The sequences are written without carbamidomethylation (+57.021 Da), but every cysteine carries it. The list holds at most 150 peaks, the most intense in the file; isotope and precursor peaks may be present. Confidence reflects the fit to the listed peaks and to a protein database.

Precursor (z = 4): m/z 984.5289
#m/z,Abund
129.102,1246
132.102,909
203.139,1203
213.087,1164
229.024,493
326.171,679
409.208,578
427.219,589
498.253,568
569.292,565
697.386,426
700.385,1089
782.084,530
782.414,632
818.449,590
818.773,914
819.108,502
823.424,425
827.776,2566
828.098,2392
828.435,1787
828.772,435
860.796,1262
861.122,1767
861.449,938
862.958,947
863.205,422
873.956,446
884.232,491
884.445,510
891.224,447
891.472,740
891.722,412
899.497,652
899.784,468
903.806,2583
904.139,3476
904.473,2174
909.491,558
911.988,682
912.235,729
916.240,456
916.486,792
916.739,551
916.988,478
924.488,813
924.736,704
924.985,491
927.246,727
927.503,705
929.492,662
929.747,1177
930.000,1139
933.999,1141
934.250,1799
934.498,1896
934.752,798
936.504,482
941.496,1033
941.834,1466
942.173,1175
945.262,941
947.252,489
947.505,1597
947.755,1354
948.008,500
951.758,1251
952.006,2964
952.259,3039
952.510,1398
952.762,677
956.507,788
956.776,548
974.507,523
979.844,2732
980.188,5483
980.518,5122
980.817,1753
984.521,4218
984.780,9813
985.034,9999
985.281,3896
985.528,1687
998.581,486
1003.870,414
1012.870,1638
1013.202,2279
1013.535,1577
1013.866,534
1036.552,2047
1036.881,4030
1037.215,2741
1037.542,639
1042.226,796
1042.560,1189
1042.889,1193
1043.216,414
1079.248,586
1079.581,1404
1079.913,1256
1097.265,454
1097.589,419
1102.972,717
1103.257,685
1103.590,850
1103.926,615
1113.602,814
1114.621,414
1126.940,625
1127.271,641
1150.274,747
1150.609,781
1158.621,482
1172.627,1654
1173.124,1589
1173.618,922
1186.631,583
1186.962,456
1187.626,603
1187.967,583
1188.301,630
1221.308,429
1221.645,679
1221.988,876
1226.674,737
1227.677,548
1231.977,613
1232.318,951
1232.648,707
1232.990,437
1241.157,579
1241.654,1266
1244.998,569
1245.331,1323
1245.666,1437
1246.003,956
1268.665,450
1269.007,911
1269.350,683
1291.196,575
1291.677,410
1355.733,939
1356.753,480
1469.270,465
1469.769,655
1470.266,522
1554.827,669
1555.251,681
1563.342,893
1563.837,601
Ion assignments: 132.102 y1; 203.139 y2; 326.171 int. PDL; 427.219 int. PDLT; 498.253 int. PDLTA; 569.292 int. PDLTAA; 700.385 y7; 782.084 b19 3+; 782.414 b19 3+ M+1; 827.776 b20 3+; 860.796 b21 3+; 891.472 y24 3+; 903.806 b22 3+; 904.139 b22 3+ M+1; 904.473 b22 3+ M+2; 941.496 b23 3+; 941.834 b23 3+ M+1; 942.173 b23 3+ M+2; 952.510 y33 4+; 952.762 y33 4+ M+1; 979.844 b24 3+; 984.521 precursor 4+; 984.780 precursor 4+ M+1; 985.034 precursor 4+ M+2; 985.281 precursor 4+ M+3; 998.581 y10; 1012.870 b25 3+; 1013.202 b25 3+ M+1; 1013.535 b25 3+ M+2; 1013.866 b25 3+ M+3; 1036.552 b26 3+; 1036.881 b26 3+ M+1; 1037.215 b26 3+ M+2; 1037.542 b26 3+ M+3; 1079.248 b27 3+; 1079.581 b27 3+ M+1; 1079.913 b27 3+ M+2; 1113.602 y11; 1172.627 b19 2+; 1173.124 b19 2+ M+1; 1173.618 b19 2+ M+2; 1187.626 b30 3+; 1187.967 b30 3+ M+1; 1188.301 b30 3+ M+2; 1221.308 b31 3+; 1221.645 b31 3+ M+1; 1221.988 b31 3+ M+2; 1226.674 y12; 1227.677 y12 M+1; 1231.977 y32 3+; 1232.318 y32 3+ M+1; 1232.648 y32 3+ M+2; 1232.990 y32 3+ M+3; 1241.157 b20 2+; 1241.654 b20 2+ M+1; 1244.998 b32 3+; 1245.331 b32 3+ M+1; 1245.666 b32 3+ M+2; 1246.003 b32 3+ M+3; 1268.665 b33 3+; 1269.007 b33 3+ M+1; 1269.350 b33 3+ M+2; 1355.733 y13; 1469.270 b24 2+; 1469.769 b24 2+ M+1; 1470.266 b24 2+ M+2
Match: KIHEEEVRELQEQLARQQVHVELDVAKPDLTAAL
Confidence: good, 90%
Modified residues: none
Share of listed intensity explained: 55%
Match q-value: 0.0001
Order taken from the database: H3-L10, Q11-V19, P28-L30

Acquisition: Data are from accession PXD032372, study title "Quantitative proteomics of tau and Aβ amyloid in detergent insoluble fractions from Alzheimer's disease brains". Sample organism: Homo sapiens. Experimental condition: material: frontal cortex; clinical group: Alzheimer's disease. The enzyme used for digestion was Lys-N. Which instrument and fragmentation? Orbitrap Eclipse and HCD.